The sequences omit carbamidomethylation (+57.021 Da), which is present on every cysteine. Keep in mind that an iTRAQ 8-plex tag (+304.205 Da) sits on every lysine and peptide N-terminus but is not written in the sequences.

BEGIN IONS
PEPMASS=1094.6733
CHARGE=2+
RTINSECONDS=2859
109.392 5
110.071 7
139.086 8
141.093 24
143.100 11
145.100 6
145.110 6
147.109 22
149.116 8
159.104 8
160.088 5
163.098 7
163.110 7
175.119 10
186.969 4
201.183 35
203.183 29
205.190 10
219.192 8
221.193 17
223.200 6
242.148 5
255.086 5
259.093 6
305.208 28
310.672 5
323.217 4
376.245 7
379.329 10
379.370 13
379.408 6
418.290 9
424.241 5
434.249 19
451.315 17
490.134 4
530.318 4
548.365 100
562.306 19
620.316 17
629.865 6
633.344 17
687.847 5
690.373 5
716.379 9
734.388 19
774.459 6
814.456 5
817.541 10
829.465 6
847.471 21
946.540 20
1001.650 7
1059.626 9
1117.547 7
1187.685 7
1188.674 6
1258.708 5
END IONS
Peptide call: EQATIVLQALGLVPK (99%)
Modifications: only the fixed ones
Error: -6.0 ppm
Explained intensity: 46%
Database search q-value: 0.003
Measured neutral mass: 2187.332 Da
Residues whose order the peaks leave open: G11-V13
Ion assignments: 242.148 (int. LQ), 305.208 (tag ion), 434.249 (b1), 451.315 (y1), 548.365 (y2), 562.306 (b2), 633.344 (b3), 716.379 (b4-H2O), 734.388 (b4), 817.541 (y5), 829.465 (b5-H2O), 847.471 (b5), 946.540 (b6), 1001.650 (y7), 1059.626 (b7), 1187.685 (b8), 1258.708 (b9)

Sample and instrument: The biological source of the sample is Microcystis aeruginosa. Conditions of this sample: strain: FACHB-905; material: cells; medium: BG-11 with varied phosphorus; time: 7 days; mixed conditions: phosphorus 5.4 mg/L (2 replicates), 0.054 mg/L (3 replicates), 0 mg/L (3 replicates); fraction: SCX fraction 9. Digestion enzyme: trypsin. Spectra from Q Exactive HF, fragmentation method HCD.